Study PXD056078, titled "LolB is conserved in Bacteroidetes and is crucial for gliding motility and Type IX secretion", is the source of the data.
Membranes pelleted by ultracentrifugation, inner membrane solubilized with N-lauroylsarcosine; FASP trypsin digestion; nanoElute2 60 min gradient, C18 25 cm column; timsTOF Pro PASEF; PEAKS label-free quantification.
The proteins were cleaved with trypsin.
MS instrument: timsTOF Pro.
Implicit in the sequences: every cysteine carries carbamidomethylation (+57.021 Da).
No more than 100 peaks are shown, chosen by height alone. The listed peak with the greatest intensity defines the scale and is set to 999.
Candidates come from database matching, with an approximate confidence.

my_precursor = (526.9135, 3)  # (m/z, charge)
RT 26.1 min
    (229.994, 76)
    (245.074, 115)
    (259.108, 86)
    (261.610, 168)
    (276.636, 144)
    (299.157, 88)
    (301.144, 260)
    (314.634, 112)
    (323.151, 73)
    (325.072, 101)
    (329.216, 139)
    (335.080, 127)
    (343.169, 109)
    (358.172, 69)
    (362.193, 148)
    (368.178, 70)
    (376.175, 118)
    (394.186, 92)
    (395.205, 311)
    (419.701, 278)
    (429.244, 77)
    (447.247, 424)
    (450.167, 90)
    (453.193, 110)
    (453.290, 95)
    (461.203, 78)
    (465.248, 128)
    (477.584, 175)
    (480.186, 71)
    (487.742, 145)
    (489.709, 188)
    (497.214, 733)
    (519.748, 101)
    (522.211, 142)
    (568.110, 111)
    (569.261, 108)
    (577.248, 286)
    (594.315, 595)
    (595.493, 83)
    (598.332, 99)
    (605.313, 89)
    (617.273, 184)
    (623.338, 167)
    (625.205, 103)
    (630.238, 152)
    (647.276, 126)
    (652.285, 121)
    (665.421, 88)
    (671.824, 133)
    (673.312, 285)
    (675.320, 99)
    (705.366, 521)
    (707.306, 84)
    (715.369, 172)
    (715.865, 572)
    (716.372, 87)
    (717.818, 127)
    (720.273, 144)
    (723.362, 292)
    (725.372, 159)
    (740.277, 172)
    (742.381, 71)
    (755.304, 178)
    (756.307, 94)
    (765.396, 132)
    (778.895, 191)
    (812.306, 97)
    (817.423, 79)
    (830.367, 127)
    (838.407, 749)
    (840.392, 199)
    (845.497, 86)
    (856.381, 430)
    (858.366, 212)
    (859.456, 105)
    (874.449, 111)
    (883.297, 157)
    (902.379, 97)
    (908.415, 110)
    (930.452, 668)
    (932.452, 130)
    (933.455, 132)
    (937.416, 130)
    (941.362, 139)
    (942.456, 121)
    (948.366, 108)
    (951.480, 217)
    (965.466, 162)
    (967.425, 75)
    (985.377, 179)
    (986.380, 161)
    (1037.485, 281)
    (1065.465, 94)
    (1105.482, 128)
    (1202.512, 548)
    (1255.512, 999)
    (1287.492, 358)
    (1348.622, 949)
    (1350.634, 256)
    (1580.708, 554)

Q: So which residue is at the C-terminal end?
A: It is lysine (K).

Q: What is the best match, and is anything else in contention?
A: MVHEMIDEFGKDK (high)

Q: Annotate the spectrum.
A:
* 314.634 = b5^2
* 362.193 = y6^2
* 368.178 = b3
* 419.701 = y7^2
* 429.244 = y4-18
* 497.214 = b4
* 594.315 = y5
* 705.366 = y6-18
* 723.362 = y6
* 838.407 = y7
* 856.381 = b7
* 933.455 = y8-18
* 951.480 = y8
* 1348.622 = y11

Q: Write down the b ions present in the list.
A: b3, b4, b5 and b7.